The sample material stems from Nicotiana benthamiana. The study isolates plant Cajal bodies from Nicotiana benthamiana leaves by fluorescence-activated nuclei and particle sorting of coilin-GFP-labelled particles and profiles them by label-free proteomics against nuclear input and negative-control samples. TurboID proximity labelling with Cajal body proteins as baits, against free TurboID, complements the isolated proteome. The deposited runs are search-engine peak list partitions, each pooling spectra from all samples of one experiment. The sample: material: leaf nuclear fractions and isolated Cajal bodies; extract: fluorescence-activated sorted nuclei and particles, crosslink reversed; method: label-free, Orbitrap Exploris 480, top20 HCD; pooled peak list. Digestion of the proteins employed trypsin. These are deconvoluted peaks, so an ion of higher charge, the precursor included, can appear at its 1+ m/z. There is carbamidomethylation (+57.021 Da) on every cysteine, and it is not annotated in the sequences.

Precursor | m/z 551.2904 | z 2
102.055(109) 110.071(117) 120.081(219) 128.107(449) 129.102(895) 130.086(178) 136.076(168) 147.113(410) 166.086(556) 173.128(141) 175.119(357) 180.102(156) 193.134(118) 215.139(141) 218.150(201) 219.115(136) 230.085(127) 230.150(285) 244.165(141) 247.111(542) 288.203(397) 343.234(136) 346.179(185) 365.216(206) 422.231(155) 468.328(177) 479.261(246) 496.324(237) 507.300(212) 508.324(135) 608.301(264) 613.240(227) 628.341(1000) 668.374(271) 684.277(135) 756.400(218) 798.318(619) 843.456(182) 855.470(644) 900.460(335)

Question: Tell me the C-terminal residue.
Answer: Arginine [R].

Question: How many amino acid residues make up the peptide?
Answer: 10 residues.

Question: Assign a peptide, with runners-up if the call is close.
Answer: VM[Oxidation]VQPGADIR
Chance of being right: 99%

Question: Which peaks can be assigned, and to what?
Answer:
- 175.119: y(1)
- 219.115: a(2)
- 247.111: b(2)
- 288.203: y(2)
- 346.179: b(3)
- 628.341: y(6)
- 756.400: y(7)
- 855.470: y(8)

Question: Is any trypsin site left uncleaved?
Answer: There are none.

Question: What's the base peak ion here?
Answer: mz=628.341; ion=y(6); description=the last 6 residues (PGADIR), charge 1+